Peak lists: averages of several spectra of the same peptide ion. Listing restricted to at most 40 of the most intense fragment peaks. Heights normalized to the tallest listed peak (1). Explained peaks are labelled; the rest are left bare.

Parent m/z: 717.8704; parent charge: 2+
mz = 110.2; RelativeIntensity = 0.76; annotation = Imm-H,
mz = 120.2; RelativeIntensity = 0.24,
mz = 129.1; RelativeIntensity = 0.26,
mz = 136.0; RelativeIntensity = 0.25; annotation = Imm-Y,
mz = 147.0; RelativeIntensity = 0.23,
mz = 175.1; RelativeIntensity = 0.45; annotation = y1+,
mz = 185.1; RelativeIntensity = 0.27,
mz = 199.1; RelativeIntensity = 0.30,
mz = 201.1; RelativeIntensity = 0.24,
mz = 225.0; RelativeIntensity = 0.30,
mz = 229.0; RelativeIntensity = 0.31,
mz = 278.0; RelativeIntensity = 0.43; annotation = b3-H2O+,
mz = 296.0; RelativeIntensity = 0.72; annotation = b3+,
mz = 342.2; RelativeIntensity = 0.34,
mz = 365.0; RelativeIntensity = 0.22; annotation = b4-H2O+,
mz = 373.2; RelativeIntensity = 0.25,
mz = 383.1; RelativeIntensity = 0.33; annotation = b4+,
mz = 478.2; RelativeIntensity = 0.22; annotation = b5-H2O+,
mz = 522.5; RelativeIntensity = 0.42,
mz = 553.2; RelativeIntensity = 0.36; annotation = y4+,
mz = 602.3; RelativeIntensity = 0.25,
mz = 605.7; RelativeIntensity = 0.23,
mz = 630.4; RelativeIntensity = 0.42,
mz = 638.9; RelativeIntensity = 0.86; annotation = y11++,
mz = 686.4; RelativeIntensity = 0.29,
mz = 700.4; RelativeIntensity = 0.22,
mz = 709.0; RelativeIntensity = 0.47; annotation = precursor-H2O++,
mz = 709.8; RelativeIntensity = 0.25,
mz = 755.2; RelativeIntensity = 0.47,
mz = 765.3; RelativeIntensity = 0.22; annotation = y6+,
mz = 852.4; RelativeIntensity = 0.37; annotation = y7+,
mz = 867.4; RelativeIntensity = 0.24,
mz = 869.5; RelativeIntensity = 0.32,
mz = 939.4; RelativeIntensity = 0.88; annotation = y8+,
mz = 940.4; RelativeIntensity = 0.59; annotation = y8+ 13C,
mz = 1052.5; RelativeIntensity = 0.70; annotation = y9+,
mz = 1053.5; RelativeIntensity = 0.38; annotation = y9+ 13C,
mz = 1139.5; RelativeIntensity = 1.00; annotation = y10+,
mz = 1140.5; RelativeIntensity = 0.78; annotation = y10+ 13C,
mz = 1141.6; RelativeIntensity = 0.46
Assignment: SAHSLSSVLSQYR 99%
Mods: none | Share of listed intensity explained: 61%

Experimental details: Source species: Zea mays. Which fragmentation method? HCD. The fragment scans are low resolution (about ±0.5 m/z).